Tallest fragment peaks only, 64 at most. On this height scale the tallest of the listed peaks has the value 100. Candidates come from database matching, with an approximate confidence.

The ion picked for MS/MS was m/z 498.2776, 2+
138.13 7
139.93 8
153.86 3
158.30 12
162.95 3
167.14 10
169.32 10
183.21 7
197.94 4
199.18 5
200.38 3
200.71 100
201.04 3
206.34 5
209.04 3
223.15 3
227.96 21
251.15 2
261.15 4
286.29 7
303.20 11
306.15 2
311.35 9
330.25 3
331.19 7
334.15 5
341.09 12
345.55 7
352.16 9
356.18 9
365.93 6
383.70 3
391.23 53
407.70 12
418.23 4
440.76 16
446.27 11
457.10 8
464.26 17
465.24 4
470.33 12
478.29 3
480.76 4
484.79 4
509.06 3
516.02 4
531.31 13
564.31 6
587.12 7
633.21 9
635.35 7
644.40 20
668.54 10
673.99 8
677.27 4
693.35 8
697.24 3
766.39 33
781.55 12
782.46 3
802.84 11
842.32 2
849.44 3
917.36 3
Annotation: 303.20 [y3], 418.23 [y4], 531.31 [y5], 644.40 [y6], 391.23 [y7++], 440.76 [y8++], 352.16 [b3], 465.24 [b4], 693.35 [b6], 849.44 [b8], 334.15 [b3-H2O]
Sequence: N[Deamidated]VHIIDGVK
Est. probability: 99%
Modifications: deamidation on N1; Formula: C44H74N12O14; Precursor error: -4.1 ppm; Matched intensity: 24%; Bond coverage: 7 of 8; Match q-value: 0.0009; Protein match: Bombyrin (Q95P97); Protein positions: 73-81; Species: Bombyx mori; Neutral mass: 994.541 Da; Residues whose order the peaks leave open: G7-V8

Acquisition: Species sampled: Bombyx mori. The protease here was trypsin. These spectra were measured on LTQ Orbitrap.